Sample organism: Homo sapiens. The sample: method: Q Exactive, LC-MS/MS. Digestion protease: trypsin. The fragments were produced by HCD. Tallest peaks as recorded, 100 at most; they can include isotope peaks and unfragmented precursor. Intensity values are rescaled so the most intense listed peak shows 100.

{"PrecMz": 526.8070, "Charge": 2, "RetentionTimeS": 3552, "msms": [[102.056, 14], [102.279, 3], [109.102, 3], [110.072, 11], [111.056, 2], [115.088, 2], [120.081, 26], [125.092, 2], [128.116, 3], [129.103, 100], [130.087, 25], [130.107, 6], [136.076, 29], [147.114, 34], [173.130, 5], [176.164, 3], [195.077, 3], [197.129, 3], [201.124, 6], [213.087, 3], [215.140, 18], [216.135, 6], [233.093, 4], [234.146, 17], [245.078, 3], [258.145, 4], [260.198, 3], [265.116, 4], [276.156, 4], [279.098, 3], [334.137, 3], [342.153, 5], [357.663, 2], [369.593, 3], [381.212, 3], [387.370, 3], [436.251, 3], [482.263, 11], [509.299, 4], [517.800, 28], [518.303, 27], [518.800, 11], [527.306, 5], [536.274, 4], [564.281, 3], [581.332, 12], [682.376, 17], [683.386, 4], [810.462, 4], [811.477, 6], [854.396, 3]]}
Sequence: ELKTVTFSK
Confidence: firm
Precursor error: +7.7 ppm
Cleavages seen: 6 of 8
Organism: Homo sapiens
Neutral mass: 1051.599 Da
Assigned peaks:
- a_1, 102.056
- F immonium, 120.081
- y_1-H2O, 129.103
- y_1-NH3, 130.087
- y_1-H2O iso1, 130.107
- y_1, 147.114
- internal TV-CO, 173.130
- internal TV, 201.124
- a_2, 215.140
- y_2-H2O, 216.135
- y_2, 234.146
- y_3, 381.212
- y_4, 482.263
- p-H2O^2, 517.800
- p-H2O^2 iso1, 518.303
- p-H2O^2 iso2, 518.800
- y_5, 581.332
- y_6, 682.376